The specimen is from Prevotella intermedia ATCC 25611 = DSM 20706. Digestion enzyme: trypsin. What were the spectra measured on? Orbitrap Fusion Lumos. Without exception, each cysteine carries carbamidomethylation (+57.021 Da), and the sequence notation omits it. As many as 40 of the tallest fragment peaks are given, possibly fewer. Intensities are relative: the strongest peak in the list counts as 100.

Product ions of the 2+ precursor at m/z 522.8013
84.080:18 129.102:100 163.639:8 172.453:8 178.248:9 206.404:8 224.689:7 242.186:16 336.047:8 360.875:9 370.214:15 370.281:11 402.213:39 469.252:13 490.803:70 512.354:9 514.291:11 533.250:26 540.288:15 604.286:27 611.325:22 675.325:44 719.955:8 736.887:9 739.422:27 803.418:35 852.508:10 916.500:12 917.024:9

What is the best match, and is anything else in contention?
1. KLKAAPNM[Oxidation]R, probability 99%

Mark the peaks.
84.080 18 imm K-NH3
129.102 100 ?
163.639 8 ?
172.453 8 ?
178.248 9 ?
206.404 8 ?
224.689 7 ?
242.186 16 b2+
336.047 8 ?
360.875 9 ?
370.214 15 y7-CH4SO++
370.281 11 b3+
402.213 39 y7++
469.252 13 y4-CH4SO+
490.803 70 p-CH4SO++
512.354 9 b5+
514.291 11 p-NH3++
533.250 26 y4+
540.288 15 y5-CH4SO+
604.286 27 y5+
611.325 22 y6-CH4SO+
675.325 44 y6+
719.955 8 ?
736.887 9 ?
739.422 27 y7-CH4SO+
803.418 35 y7+
852.508 10 y8-CH4SO+
916.500 12 y8+
917.024 9 ?

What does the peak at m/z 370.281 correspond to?
The ion b3+ accounts for m/z 370.281: the first 3 residues (KLK), charge 1+.

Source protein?
TonB-dependent receptor (CTM59_05205, A0A2M8TNH6), residues 81 to 89 (not unique: other genes encoding it, 2).

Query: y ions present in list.
y4, y5, y6, y7 and y8.